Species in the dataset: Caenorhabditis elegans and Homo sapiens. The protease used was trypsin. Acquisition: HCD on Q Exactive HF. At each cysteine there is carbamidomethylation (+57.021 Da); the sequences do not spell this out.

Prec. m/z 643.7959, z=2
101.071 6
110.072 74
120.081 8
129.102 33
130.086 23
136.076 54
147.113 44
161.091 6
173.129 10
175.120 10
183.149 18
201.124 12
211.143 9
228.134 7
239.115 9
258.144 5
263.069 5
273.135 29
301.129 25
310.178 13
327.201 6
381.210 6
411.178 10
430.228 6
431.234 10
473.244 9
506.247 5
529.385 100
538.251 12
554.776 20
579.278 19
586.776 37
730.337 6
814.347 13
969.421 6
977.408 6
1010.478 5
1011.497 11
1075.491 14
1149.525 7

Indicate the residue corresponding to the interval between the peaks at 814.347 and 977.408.
Taking the difference yields 163.061, in agreement with tyrosine (Y), residue mass 163.063.

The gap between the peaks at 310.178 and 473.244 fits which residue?
The interval measures 163.066 and matches tyrosine (Y), residue mass 163.063.

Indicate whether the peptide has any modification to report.
None to report.

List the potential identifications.
HYQQAADYYK
Chance of being right: 0.99

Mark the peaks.
mz,ion
147.113,y1
310.178,y2
473.244,y3
730.337,y6
1149.525,y9
301.129,b2
814.347,b7
977.408,b8
129.102,y1-H2O
130.086,y1-NH3
969.421,y8-NH3
411.178,b3-H2O
273.135,a2
101.071,Imm-Q
110.072,Imm-H
136.076,Imm-Y

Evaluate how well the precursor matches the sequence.
A theoretical m/z of 643.7937 puts the error at +3.5 ppm.